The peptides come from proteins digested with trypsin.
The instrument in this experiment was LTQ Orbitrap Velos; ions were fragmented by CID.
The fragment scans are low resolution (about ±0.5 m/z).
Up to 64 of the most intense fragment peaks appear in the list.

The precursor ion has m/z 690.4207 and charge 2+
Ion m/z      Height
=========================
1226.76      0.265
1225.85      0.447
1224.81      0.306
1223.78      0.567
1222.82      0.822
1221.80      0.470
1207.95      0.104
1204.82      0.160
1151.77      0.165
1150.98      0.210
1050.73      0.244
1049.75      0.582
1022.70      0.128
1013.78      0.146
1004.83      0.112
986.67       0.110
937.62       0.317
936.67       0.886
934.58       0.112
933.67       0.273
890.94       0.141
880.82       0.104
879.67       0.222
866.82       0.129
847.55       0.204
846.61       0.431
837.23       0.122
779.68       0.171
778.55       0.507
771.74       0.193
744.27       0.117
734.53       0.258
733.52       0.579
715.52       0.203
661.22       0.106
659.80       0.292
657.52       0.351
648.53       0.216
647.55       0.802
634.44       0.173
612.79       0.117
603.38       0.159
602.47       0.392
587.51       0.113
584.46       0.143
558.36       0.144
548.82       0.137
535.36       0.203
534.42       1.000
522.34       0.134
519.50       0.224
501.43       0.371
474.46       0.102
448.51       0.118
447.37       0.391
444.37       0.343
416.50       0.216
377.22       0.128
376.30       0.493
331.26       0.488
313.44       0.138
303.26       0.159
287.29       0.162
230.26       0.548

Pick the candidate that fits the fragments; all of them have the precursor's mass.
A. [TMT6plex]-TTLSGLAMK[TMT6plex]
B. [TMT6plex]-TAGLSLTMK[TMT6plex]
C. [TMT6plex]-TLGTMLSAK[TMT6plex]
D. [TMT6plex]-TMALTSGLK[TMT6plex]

The answer is C.

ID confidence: confident
Peak identities: y1 (376.30); y2 (447.37); y3 (534.42); y4 (647.55); y5 (778.55); y6 (879.67); y7 (936.67); y8 (1049.75); b1 (331.26); b2 (444.37); b3 (501.43); b4 (602.47); b5 (733.52); b6 (846.61); b7 (933.67); b4-H2O (584.46); b5-H2O (715.52); b8-H2O (986.67); a1 (303.26); a2 (416.50); y1 13C (377.22); y2 13C (448.51); y3 13C (535.36); b4 13C (603.38); y4 13C (648.53); b5 13C (734.53); y5 13C (779.68); b6 13C (847.55); y6 13C (880.82); b7 13C (934.58); y7 13C (937.62); y8 13C (1050.73)